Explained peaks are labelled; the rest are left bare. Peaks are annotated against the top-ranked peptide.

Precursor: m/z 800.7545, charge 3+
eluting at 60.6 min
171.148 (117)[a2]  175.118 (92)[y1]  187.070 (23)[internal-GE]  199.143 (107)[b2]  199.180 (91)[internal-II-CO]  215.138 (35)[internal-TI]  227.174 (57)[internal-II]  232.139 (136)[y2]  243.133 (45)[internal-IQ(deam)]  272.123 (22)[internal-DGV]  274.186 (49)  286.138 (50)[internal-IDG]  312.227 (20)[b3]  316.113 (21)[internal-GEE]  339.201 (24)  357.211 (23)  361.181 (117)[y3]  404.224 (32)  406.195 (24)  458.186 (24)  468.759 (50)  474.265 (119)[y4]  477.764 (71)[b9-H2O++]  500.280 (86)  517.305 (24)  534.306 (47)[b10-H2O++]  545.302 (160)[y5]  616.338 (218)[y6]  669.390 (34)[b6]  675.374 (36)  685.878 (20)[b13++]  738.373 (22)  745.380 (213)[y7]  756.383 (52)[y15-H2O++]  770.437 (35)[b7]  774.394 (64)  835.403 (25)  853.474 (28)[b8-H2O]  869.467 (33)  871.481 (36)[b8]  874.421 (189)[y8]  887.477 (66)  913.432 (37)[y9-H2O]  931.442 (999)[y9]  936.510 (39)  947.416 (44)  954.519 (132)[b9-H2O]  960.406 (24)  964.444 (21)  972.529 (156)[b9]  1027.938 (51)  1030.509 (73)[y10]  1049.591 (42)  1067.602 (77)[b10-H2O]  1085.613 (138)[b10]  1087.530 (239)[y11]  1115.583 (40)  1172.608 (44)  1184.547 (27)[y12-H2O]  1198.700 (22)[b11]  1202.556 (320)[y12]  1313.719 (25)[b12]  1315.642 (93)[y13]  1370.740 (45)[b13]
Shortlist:
- VVINKDTTTIIDGVGEEAAIQ(deam)GR (99%)
Intensity explained: 84%; Stretches of unproven order: N4-D6

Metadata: Proteolysis was carried out with trypsin. Spectra from Orbitrap Fusion Lumos, fragmentation method HCD.